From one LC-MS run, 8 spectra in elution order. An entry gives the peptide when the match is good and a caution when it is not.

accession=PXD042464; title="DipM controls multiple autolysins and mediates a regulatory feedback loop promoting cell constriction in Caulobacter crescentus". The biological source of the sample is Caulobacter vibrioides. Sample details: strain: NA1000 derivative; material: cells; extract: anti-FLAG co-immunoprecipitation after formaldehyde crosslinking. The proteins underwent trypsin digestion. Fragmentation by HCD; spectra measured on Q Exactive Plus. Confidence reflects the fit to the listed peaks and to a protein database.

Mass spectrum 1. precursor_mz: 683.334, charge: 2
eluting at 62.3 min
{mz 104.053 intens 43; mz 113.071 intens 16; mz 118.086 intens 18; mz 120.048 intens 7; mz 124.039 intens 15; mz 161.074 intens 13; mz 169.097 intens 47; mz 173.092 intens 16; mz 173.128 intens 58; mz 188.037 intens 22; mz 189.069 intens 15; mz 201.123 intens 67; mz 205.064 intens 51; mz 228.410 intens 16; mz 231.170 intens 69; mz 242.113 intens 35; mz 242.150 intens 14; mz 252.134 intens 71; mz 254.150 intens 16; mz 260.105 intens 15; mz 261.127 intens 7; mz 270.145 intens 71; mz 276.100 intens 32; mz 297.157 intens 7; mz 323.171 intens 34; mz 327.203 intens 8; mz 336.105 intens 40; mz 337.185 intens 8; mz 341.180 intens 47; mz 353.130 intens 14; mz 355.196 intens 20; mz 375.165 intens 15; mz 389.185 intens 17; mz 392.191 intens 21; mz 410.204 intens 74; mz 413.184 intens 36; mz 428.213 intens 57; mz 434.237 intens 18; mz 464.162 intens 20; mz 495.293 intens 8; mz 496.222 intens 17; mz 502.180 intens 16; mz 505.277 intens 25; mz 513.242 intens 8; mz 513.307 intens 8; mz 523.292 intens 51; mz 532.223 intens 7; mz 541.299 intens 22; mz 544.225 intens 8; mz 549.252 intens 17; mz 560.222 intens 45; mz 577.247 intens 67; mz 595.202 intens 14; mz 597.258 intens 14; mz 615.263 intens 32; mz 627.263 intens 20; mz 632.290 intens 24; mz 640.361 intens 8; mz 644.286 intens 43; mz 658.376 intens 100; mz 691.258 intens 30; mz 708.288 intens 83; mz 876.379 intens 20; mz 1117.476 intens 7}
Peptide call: GM[Oxidation]MQLMPATASLV [likely]; or GMM[Oxidation]QLMPATASLV [long shot]
The peaks do not settle the modification site.
Source protein: Soluble lytic murein transglycosylase SdpA (sdpA, A0A0H3C7P1)
Annotation under the best match: 104.053 (Imm-M), 118.086 (y(1)), 205.064 (b(2)), 231.170 (y(2)), 252.134 (int. PAT-H2O), 270.145 (int. PAT), 336.105 (b(3)), 341.180 (int. PATA), 428.213 (int. PATAS), 464.162 (b(4)), 541.299 (int. PATASL), 549.252 (a(5)), 560.222 (b(5)-NH3), 577.247 (b(5)), 640.361 (y(7)-H2O), 644.286 (b(6)-CH4SO), 658.376 (y(7)), 691.258 (b(6)-NH3), 708.288 (b(6)), 876.379 (b(8)), 1117.476 (b(11)-H2O)

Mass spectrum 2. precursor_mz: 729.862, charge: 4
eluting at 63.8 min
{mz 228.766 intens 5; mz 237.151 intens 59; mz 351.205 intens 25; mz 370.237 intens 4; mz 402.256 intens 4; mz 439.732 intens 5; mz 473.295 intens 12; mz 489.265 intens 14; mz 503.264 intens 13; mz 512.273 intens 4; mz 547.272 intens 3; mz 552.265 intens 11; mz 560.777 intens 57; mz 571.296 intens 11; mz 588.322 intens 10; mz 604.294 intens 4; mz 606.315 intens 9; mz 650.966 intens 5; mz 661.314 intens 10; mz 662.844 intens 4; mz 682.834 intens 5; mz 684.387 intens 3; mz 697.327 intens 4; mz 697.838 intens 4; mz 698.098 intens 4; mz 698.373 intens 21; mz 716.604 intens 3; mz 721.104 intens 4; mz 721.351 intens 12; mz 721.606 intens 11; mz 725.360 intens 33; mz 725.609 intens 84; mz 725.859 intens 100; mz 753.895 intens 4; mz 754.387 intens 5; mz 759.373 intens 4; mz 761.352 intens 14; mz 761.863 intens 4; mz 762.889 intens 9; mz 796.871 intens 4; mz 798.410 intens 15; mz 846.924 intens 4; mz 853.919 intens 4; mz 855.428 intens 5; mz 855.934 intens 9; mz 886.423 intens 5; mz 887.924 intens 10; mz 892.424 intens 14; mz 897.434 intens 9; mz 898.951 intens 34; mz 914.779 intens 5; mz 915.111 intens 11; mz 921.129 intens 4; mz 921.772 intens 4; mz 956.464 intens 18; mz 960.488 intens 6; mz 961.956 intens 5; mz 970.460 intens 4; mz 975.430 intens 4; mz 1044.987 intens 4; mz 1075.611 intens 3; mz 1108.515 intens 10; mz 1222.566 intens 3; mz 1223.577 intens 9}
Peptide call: KIAQWQLVDSNAEALSFFELDAARR plus a calcium ion in place of two protons (+37.947 Da), site not determined [very likely]
Source protein: Soluble lytic murein transglycosylase SdpA (sdpA, A0A0H3C7P1)
Annotation: 237.151 (y(4)^2), 351.205 (y(6)^2), 402.256 (y(3)), 473.295 (y(4)), 489.265 (y(8)^2), 552.265 (b(9)-NH3^2), 560.777 (b(9)^2), 571.296 (y(5)-NH3), 588.322 (y(5)), 604.294 (b(10)^2), 606.315 (y(10)^2), 661.314 (b(11)^2), 662.844 (y(11)^2), 684.387 (y(6)-NH3), 697.838 (y(24)^4), 698.373 (y(12)^2), 721.351 (y(19)^3), 725.360 (precursor-H2O^4), 725.609 (precursor-NH3^4), 725.859 (precursor-NH3^4 M+1), 753.895 (y(13)-H2O^2), 754.387 (y(13)-NH3^2), 761.352 (b(13)^2), 762.889 (y(13)^2), 796.871 (b(14)^2), 798.410 (y(14)^2), 846.924 (y(15)-NH3^2), 855.428 (y(15)^2), 855.934 (y(15)^2 M+1), 887.924 (b(16)-H2O^2), 892.424 (y(23)^3), 898.951 (y(16)^2), 914.779 (b(24)^3), 915.111 (b(24)^3 M+1), 960.488 (y(8)-NH3), 961.956 (b(17)-NH3^2), 970.460 (b(17)^2), 975.430 (y(17)^2), 1108.515 (b(19)^2), 1222.566 (b(21)^2)

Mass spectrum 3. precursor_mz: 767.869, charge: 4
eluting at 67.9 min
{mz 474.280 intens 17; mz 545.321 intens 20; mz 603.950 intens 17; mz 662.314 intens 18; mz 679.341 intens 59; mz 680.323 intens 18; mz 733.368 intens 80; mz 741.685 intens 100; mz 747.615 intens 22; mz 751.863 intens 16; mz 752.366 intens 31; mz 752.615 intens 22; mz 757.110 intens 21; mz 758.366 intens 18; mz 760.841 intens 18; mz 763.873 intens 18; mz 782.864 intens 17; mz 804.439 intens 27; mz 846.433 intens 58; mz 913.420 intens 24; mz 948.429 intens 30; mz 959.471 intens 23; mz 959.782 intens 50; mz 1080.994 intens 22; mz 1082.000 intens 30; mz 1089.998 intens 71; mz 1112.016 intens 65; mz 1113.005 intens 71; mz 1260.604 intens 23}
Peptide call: KGM[Oxidation]DTLALPMVANFPAPPTEEASTAIWR with a calcium ion in place of two protons (+37.947 Da) (unlocalised) [toss-up]
Annotation: 474.280 (y(3)), 545.321 (y(4)), 662.314 (b(6)), 733.368 (b(7)), 751.863 (precursor-CH4SO^4), 804.439 (y(7)), 846.433 (b(8)), 948.429 (y(17)^2), 1112.016 (y(20)^2), 1260.604 (y(23)^2)

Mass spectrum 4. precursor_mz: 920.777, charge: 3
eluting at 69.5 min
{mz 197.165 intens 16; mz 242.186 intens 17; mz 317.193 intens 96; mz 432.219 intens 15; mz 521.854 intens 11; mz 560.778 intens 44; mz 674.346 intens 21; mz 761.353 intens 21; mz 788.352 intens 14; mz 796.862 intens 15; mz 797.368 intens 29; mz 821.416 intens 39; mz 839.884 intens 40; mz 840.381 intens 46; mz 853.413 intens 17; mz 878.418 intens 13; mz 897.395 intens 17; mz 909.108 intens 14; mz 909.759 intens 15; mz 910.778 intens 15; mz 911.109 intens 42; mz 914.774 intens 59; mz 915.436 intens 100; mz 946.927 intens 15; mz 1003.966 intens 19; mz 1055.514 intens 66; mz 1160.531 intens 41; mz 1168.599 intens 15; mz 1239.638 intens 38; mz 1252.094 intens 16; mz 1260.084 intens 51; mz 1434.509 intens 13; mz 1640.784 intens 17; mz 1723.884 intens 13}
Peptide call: KIAQWQLVDSNAEALSFFELDAAR with a calcium ion in place of two protons (+37.947 Da) (unlocalised) [very likely]
Source protein: Soluble lytic murein transglycosylase SdpA (sdpA, A0A0H3C7P1)
Annotation: 242.186 (b(2)), 317.193 (y(3)), 432.219 (y(4)), 560.778 (b(9)^2), 674.346 (y(6)), 761.353 (b(13)^2), 788.352 (b(14)-NH3^2), 821.416 (y(7)), 853.413 (b(15)^2), 914.774 (precursor-H2O^3), 946.927 (y(17)^2), 1055.514 (y(9)), 1160.531 (y(20)^2), 1168.599 (y(10)), 1239.638 (y(11)), 1260.084 (y(22)^2), 1640.784 (y(15))

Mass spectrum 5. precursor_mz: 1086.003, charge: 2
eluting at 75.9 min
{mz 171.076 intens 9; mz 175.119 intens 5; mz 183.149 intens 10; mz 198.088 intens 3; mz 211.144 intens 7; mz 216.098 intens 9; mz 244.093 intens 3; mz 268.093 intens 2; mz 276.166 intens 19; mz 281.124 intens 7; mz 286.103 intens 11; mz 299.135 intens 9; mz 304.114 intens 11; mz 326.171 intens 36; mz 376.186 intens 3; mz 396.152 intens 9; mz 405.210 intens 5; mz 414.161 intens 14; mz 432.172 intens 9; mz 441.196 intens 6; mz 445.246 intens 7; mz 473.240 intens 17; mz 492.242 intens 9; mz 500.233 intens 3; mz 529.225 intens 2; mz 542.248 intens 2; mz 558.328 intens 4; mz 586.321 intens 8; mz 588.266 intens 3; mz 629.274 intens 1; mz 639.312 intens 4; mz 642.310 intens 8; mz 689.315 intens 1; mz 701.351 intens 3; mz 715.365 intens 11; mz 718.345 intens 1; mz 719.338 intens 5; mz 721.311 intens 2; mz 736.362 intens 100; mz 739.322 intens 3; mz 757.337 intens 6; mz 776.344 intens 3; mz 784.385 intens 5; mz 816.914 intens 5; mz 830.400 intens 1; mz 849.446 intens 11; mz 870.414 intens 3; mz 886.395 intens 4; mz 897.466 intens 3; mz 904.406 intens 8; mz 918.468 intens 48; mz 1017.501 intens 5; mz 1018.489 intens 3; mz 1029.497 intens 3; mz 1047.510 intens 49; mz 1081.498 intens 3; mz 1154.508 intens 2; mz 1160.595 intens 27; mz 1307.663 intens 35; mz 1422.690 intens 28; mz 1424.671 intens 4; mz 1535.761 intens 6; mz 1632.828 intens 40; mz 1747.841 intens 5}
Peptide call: no confident match

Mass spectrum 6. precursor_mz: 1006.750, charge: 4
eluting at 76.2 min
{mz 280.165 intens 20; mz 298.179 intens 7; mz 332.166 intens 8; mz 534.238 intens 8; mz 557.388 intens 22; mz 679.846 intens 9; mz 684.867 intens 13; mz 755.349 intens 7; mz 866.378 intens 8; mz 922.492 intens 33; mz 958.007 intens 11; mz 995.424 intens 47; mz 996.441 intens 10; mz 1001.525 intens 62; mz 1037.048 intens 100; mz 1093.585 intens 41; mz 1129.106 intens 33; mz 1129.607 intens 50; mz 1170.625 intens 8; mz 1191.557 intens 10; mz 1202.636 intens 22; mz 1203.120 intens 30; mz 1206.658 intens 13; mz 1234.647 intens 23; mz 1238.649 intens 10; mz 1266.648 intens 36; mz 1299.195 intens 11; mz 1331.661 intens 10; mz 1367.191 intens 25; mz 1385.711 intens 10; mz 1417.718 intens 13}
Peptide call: MIAW[Dioxidation]FGGAEPVTAEGAM[Oxidation]ALASAYQAIGQNPQATDLIRR [long shot]; or M[Dioxidation]IAWFGGAEPVTAEGAM[Oxidation]ALASAYQAIGQNPQATDLIRR [long shot]
The peaks do not settle the modification site.
Annotation under the best match: 332.166 (int. M[Oxidation]AL), 534.238 (b(4)), 557.388 (y(4)), 684.867 (y(12)^2), 866.378 (b(8)), 922.492 (y(16)^2), 958.007 (y(17)^2), 995.424 (b(9)), 1001.525 (y(18)^2), 1037.048 (y(19)^2), 1093.585 (y(20)^2), 1129.106 (y(21)^2), 1129.607 (y(21)^2 M+1), 1170.625 (y(22)-CH4SO^2), 1191.557 (b(11)), 1202.636 (y(22)^2), 1234.647 (y(24)-CH4SO^2), 1266.648 (y(24)^2)

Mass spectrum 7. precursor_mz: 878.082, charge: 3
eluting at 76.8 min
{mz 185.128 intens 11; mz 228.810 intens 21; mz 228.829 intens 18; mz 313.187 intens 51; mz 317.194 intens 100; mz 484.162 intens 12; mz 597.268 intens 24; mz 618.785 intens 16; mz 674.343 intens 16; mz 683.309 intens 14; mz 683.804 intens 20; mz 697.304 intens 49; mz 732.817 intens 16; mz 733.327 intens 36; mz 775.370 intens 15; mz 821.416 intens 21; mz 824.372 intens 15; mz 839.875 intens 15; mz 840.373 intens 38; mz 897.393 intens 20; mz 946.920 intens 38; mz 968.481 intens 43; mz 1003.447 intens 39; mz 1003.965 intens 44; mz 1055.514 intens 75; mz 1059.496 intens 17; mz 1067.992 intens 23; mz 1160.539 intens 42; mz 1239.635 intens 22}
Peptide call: IAQWQLVDSNAEALSFFELDAAR and a calcium ion in place of two protons (+37.947 Da), position not fixed by the fragments [very likely]
Source protein: Soluble lytic murein transglycosylase SdpA (sdpA, A0A0H3C7P1)
Annotation: 185.128 (b(2)), 313.187 (b(3)), 317.194 (y(3)), 674.343 (y(6)), 821.416 (y(7)), 839.875 (y(15)^2), 897.393 (y(16)^2), 946.920 (y(17)^2), 968.481 (y(8)), 1055.514 (y(9)), 1160.539 (y(20)^2), 1239.635 (y(11))

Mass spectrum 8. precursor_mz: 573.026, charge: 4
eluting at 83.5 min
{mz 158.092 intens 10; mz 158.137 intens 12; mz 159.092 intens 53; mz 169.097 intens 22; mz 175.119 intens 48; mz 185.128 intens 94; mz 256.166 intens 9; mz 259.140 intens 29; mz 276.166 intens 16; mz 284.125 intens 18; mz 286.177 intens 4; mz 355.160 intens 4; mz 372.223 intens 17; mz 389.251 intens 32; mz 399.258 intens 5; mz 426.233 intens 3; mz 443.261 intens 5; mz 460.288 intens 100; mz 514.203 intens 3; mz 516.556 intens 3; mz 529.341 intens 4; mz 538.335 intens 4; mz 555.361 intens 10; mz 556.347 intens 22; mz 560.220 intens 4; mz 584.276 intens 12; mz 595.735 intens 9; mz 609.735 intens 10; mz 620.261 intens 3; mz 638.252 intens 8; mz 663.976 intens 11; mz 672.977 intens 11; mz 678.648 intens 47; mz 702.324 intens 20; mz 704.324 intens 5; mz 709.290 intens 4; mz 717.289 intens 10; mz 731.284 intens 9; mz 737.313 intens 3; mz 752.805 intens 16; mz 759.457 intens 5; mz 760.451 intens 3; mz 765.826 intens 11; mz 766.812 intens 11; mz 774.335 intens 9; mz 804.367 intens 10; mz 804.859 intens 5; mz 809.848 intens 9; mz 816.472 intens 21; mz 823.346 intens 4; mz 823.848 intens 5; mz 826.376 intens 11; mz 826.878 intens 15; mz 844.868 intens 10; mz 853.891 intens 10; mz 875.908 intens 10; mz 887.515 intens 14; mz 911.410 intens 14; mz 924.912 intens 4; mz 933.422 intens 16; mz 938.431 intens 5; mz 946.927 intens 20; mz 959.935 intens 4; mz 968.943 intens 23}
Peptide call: ALAPADVAESEFYAGWIALTR, carrying a calcium ion in place of two protons (+37.947 Da) at an undetermined site [very likely]
Source protein: Soluble lytic murein transglycosylase SdpA (sdpA, A0A0H3C7P1)
Annotation: 158.092 (y(1)-NH3), 159.092 (Imm-W), 169.097 (int. AP), 175.119 (y(1)), 185.128 (b(2)), 256.166 (b(3)), 259.140 (y(2)-NH3), 276.166 (y(2)), 284.125 (int. PAD), 286.177 (int. ALT), 355.160 (int. APAD), 372.223 (y(3)-NH3), 389.251 (y(3)), 399.258 (int. IALT), 443.261 (y(4)-NH3), 460.288 (y(4)), 555.361 (y(5)-H2O), 556.347 (y(5)-NH3), 759.457 (y(6)), 816.472 (y(7)), 826.376 (y(14)^2), 826.878 (y(14)^2 M+1), 875.908 (y(15)^2), 887.515 (y(8)), 924.912 (y(16)-NH3^2), 933.422 (y(16)^2), 959.935 (y(17)-H2O^2), 968.943 (y(17)^2)